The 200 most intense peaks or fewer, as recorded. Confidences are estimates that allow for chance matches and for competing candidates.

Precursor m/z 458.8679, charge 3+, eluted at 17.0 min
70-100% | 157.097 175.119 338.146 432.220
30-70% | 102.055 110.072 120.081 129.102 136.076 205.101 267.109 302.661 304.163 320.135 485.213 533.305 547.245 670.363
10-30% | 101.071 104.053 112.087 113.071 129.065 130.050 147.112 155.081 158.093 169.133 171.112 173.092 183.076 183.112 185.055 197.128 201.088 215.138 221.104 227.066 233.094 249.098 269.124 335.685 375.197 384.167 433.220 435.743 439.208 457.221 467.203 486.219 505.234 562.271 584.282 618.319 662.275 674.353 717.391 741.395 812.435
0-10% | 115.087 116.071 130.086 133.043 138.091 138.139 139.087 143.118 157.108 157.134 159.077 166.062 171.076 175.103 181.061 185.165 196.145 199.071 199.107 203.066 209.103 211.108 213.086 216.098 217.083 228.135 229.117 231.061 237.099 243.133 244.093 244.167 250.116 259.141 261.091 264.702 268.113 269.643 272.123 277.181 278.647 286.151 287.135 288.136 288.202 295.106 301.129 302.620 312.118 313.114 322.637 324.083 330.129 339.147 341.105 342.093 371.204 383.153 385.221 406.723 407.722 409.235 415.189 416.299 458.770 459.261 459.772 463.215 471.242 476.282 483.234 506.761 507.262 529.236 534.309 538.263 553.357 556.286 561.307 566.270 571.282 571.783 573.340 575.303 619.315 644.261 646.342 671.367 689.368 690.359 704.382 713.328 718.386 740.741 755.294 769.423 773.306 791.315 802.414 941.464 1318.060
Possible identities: {"EHAFVEDDGAER": "99%"}
PTMs: none
Chemical formula: C57H83N17O23
Precursor error: -2.1 ppm
Intensity explained: 46%
Bond coverage: 10 of 11
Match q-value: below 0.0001
From protein: Actin protein 10 (EmuJ_000151250, A0A087VZQ1)
Observed mass: 1373.582 Da
Order not shown by the fragments: E1-H2
Peaks accounted for: 101.071 int GA-CO, 102.055 a1, 110.072 Imm-H, 112.087 Imm-R-NH3, 120.081 Imm-F, 129.065 int GA, 157.108 y1-H2O, 158.093 y1-NH3, 173.092 int AE-CO, 175.119 y1, 183.076 int AE-H2O, 201.088 int AE, 203.066 int DD-CO, 209.103 int HA, 211.108 int VE-H2O, 229.117 int VE, 231.061 int DD, 244.093 int DGA, 249.098 b2-H2O, 267.109 b2, 268.113 b2 13C, 286.151 y2-H2O, 287.135 y2-NH3, 304.163 y2, 320.135 b3-H2O, 322.637 y6-H2O++, 338.146 b3, 339.147 b3 13C, 375.197 y3, 415.189 y4-NH3, 432.220 y4, 433.220 y4 13C, 457.221 a4, 467.203 b4-H2O, 485.213 b4, 486.219 b4 13C, 529.236 y5-H2O, 547.245 y5, 556.286 a5, 566.270 b5-H2O, 584.282 b5, 644.261 y6-H2O, 662.275 y6, 713.328 b6, 773.306 y7-H2O, 791.315 y7
Likely interfering peptide: TMEAEAAHGTVTR (3+, m/z 458.55): 233.094 b2, 476.282 y4, 533.305 y5, 670.363 y6, 741.395 y7, 812.435 y8

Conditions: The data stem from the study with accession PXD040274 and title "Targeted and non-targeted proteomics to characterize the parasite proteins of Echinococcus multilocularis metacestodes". Organism: Echinococcus multilocularis. Experimental condition: material: metacestode vesicle tissue; method: nanoLC C18, Q Exactive, data-dependent label-free. Protease for the digest: trypsin. Fragmentation method: HCD.